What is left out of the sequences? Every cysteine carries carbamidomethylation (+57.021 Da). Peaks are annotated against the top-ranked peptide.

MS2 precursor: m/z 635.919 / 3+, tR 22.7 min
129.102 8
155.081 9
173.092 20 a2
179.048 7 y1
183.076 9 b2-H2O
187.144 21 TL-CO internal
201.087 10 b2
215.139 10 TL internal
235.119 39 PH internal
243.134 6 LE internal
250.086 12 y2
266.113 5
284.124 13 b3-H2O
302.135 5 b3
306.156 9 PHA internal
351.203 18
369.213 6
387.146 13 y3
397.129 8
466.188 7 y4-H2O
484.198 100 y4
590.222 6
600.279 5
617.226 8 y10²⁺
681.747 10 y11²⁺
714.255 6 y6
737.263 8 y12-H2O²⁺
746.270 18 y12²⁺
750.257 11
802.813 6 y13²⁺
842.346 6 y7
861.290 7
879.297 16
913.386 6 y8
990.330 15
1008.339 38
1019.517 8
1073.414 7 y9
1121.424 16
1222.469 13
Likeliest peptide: EATLEECCAKDDPHAC, 99%
Calculated mass: 1904.7339 Da; Protein: Albumin (ALB, P02769); Position in protein: 377-392; Measured neutral mass: 1904.735 Da; Cleavage: one end was not made by the enzyme

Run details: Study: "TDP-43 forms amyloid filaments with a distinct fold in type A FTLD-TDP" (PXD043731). The specimen is from Homo sapiens. The digestion used chymotrypsin. Setup: Orbitrap Eclipse, HCD.